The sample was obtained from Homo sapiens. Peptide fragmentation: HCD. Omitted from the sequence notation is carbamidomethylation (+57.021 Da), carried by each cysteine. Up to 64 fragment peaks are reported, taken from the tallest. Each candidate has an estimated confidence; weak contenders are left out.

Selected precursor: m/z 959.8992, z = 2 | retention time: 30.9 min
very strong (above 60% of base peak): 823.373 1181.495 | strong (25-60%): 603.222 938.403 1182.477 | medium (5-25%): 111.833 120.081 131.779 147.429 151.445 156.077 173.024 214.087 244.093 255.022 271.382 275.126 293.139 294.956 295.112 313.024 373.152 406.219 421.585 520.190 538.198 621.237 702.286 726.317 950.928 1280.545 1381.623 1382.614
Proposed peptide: ENFM(ox)TVDQDGSGTVEHH
Assignment confidence: almost certain
PTMs: oxidation on M4; Elemental formula: C78H115N23O32S; Calculated mass: 1917.7799 Da; Share of listed intensity explained: 61%; Bonds covered: 8 of 16; Protein: Grancalcin (GCA, P28676)
Peaks accounted for:
  156.077 y1
  293.139 y2
  823.373 y8
  938.403 y9
  1181.495 y11
  1280.545 y12
  1381.623 y13
  244.093 b2
  538.198 b4
  275.126 y2-H2O
  373.152 b3-H2O
  520.190 b4-H2O
  621.237 b5-H2O
  295.112 internal FM(ox)
  120.081 immonium F